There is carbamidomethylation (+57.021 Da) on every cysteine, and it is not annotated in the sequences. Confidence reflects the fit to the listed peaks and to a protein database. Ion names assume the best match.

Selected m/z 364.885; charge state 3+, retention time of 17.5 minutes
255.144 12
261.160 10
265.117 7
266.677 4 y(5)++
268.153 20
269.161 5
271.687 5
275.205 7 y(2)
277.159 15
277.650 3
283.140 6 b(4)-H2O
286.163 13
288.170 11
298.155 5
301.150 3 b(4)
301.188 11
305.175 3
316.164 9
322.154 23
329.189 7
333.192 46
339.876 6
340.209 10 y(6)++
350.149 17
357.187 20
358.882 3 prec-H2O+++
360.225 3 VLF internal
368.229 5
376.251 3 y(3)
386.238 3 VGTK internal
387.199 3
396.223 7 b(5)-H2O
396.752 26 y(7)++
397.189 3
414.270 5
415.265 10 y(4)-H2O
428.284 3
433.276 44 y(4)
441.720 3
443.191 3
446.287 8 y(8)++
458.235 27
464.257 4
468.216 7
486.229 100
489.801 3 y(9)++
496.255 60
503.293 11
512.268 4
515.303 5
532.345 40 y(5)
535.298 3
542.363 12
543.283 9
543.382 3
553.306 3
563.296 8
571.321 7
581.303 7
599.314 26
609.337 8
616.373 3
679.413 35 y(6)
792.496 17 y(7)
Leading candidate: GGSVLFVGTKK - 0.99
PTMs: none; Explained intensity: 29%; Bond coverage: 8 of 10; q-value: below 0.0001; Source protein: Small ribosomal subunit protein uS2 (rpsB, Q1D1H9); Organism: Myxococcus xanthus; Precursor neutral mass: 1091.633 Da; Order taken from the database: none

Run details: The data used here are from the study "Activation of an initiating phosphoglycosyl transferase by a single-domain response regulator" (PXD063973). The sample derives from Myxococcus xanthus DK 1622. Recorded for this sample: strain: DK1622 background; material: cells. The proteins underwent trypsin digestion. Tandem mass spectra were obtained on Orbitrap Exploris 480 by means of HCD fragmentation.